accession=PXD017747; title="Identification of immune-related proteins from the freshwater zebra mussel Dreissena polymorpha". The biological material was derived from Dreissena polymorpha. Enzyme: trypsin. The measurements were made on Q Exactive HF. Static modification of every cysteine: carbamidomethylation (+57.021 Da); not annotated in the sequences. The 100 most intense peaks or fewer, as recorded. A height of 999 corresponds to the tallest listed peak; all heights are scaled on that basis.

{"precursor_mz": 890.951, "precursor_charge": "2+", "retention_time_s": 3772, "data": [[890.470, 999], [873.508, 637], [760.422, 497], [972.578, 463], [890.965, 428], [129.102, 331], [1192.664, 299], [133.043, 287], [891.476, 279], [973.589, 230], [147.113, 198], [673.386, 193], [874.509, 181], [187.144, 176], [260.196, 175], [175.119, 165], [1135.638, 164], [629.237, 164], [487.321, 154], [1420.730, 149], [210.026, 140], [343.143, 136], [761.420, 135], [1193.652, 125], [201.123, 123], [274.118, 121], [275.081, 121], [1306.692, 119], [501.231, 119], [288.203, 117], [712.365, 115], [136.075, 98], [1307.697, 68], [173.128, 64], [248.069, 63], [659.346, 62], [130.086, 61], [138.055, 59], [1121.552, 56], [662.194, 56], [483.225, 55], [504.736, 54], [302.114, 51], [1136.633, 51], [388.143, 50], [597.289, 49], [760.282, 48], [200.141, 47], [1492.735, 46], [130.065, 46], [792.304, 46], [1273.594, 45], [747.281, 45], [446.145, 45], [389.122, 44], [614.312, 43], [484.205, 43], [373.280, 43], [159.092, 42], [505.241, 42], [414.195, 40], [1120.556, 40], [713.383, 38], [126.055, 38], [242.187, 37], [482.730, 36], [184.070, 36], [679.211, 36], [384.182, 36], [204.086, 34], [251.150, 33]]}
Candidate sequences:
* ISCNNGYVLSGENIIK - 99%
PTMs: only the fixed ones
Theoretical neutral mass: 1779.8825 Da
Matched intensity: 58%
Source protein: Sushi domain-containing protein (DPMN_061121, A0A9D4C788)
Protein's organism: Dreissena polymorpha
Observed mass: 1779.887 Da
Residues whose order the peaks leave open: I1-S2, G11-E12
Fragment matches: y1 at 147.113, y2 at 260.196, y3 at 373.280, y4 at 487.321, y6 at 673.386, y7 at 760.422, y8 at 873.508, y9 at 972.578, y10 at 1135.638, y11 at 1192.664, y12 at 1306.692, y13 at 1420.730, b2 at 201.123, y1-H2O at 129.102, y1-NH3 at 130.086, y2-H2O at 242.187, b3-H2O at 343.143, b6-NH3 at 629.237, b7-NH3 at 792.304, a2 at 173.128, int. SC at 248.069, int. CN at 275.081, int. SGEN at 388.143, int. CNN at 389.122, int. GENI at 414.195, int. CNNG at 446.145, imm. C(cam) at 133.043, imm. Y at 136.075, y7 isotope at 761.420, y8 isotope at 874.509, y9 isotope at 973.589, y10 isotope at 1136.633, y12 isotope at 1307.697